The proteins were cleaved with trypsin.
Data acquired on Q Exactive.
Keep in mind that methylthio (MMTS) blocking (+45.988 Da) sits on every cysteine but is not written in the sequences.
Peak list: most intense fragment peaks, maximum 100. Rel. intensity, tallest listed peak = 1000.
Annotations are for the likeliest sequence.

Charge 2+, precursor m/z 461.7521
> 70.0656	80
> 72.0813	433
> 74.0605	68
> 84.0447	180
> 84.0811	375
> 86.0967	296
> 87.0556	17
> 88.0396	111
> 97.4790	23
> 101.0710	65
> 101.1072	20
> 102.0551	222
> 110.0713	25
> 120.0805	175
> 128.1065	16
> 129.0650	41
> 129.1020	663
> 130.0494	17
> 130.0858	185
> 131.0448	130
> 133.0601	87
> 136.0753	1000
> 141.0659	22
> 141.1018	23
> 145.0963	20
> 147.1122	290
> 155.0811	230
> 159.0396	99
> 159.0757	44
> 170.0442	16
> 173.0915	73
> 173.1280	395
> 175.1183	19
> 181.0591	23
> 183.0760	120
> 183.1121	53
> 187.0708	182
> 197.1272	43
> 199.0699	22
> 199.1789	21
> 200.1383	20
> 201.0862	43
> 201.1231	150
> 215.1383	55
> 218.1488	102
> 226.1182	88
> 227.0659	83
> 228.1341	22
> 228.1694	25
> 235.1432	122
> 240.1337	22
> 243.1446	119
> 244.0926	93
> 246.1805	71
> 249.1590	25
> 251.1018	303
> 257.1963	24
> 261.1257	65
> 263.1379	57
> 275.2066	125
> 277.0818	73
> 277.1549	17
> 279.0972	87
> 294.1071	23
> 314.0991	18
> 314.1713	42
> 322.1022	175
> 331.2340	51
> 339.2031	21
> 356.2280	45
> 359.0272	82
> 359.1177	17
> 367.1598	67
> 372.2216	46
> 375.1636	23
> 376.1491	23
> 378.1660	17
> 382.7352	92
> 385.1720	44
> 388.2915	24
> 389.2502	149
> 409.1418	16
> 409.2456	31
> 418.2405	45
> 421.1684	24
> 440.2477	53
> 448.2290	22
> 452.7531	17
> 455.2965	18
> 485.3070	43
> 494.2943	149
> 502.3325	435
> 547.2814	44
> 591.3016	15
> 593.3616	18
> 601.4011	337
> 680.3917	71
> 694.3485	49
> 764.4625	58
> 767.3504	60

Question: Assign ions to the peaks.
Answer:
136.0753 Y immonium
129.1020 y_1-H2O
502.3325 y_4
72.0813 V immonium
84.0811 K-NH3 immonium
601.4011 y_5
86.0967 L/I immonium
147.1122 y_1
130.0858 y_1-NH3
322.1022 b_2
389.2502 y_3
131.0448 a_1
275.2066 y_2
88.0396 D immonium
159.0396 b_1
382.7352 y_6^2
764.4625 y_6
372.2216 y_3-NH3
356.2280 LNK internal
485.3070 y_4-NH3
421.1684 b_3
257.1963 y_2-H2O
294.1071 a_2
101.1072 K immonium
455.2965 VLNK internal
87.0556 N immonium

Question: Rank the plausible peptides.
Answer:
* [Carbamyl]-DYVLNKK (probable, 90%)

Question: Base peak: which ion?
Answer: The annotation at m/z 136.0753 is Y immonium, which stands for the immonium ion of tyrosine.

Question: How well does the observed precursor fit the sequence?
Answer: The deviation from the calculated m/z of 461.7533 is -2.5 ppm.

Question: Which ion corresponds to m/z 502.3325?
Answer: Ion: y_4. m/z: 502.3325. Corresponds to the last 4 residues (LNKK), charge 1+.